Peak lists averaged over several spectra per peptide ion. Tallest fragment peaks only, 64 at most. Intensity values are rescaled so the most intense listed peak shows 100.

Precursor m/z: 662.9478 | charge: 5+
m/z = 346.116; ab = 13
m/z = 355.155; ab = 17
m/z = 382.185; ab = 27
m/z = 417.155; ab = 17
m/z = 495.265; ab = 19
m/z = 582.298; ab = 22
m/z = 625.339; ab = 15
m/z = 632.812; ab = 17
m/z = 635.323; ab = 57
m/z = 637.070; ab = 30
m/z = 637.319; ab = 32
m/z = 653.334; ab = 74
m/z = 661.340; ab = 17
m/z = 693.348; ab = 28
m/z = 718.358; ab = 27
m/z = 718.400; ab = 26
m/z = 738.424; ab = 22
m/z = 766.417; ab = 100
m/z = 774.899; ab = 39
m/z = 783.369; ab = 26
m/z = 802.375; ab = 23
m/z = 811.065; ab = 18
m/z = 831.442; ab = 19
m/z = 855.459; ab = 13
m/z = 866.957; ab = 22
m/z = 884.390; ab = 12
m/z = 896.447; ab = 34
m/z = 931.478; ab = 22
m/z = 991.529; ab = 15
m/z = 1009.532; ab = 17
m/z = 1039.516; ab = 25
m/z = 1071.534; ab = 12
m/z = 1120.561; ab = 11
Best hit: MIHISALPQEISEEAILNHLSEHGTVVNTK - 99%
PTMs: none
Calculated mass: 3309.7027 Da
Matched intensity: 76%
Residues the ladder does not order: M1-H3, P8-Q9, S12-E13, H19-L20, S21-E22, G24-K30
Assignments:
int(SEE)	346.12
int(PQE)	355.16
b3	382.19
int(SEEA)	417.16
b4	495.27
b5	582.30
a6	625.34
b6-H2O	635.32
b6	653.33
y12^2	661.34
y19^3	693.35
y13^2	718.36
y7	718.40
a7	738.42
b7	766.42
y14^2	774.90
y15^2	831.44
y8	855.46
y16^2	866.96
y17^2	931.48
b9	991.53
y19^2	1039.52
y10	1071.53
b10	1120.56

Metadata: The sample analysed here came from Zea mays. How were the ions fragmented? By CID.